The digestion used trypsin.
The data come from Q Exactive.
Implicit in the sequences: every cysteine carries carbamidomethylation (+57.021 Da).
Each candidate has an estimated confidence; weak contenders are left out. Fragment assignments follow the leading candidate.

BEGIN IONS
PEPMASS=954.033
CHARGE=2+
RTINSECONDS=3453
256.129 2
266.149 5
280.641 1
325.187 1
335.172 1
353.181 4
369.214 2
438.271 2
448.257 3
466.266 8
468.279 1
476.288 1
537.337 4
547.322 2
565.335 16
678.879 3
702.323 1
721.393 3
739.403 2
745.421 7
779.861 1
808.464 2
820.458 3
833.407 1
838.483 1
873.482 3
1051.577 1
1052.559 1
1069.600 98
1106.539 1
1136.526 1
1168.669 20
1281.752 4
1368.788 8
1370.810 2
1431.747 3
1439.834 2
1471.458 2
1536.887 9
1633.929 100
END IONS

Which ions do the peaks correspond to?
y_4 = 476.288 | y_5 = 547.322 | y_7 = 745.421 | y_8 = 873.482 | y_10 = 1069.600 | y_11 = 1168.669 | y_12 = 1281.752 | y_13 = 1368.788 | y_14 = 1439.834 | y_15 = 1536.887 | y_16 = 1633.929 | b_8 = 739.403 | b_9 = 838.483 | y_10-H2O = 1051.577 | y_10-NH3 = 1052.559 | y_16-H2O 2+ = 808.464 | b_3-H2O = 256.129 | b_4-H2O = 353.181 | b_8-H2O = 721.393 | b_9-H2O = 820.458 | int. PPA = 266.149 | int. PVQ = 325.187 | int. PASL = 369.214 | int. PPASL = 466.266 | int. PPASLV = 565.335

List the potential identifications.
SSVPPASLVPVQPTALTSR [0.99]

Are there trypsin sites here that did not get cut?
No, none.

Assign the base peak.
The ion at m/z 1633.929 is y_16, corresponding to the last 16 residues (PPASLVPVQPTALTSR), charge 1+.

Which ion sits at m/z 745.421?
That peak, m/z 745.421, is y_7: the last 7 residues (PTALTSR), charge 1+.

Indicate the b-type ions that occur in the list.
b8 and b9.